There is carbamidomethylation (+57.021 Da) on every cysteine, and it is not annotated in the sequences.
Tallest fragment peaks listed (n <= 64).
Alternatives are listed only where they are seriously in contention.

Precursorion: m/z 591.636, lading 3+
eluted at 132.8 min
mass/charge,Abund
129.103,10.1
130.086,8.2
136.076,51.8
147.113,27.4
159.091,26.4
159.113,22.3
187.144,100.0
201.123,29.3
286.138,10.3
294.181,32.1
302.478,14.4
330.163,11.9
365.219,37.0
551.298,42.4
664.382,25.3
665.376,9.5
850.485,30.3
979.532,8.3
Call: TLDLGYMESVLWAFK
Assignment confidence: almost certain, 99%
Could also be: none close
Mods: none; Elemental formula: C84H125N17O23S; Calculated mass: 1771.8855 Da; Cleavages seen: 8 of 14; Residues the ladder does not order: T1-D3, L4-M7, S9-V10
Assigned peaks:
m/z 187.14: a2
m/z 136.08: Y immonium
m/z 551.30: y4
m/z 365.22: y3
m/z 294.18: y2
m/z 850.49: y7
m/z 147.11: y1
m/z 159.09: W immonium
m/z 664.38: y5
m/z 330.16: b3
m/z 286.14: internal DLG
m/z 129.10: y1-H2O
m/z 979.53: y8
m/z 130.09: y1-NH3

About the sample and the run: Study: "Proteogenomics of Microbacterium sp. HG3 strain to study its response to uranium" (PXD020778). The sample analysed here came from Microbacterium sp. Experimental condition: strain: HG3. The peptides result from digestion with trypsin. Mass spectrometer: Q Exactive HF.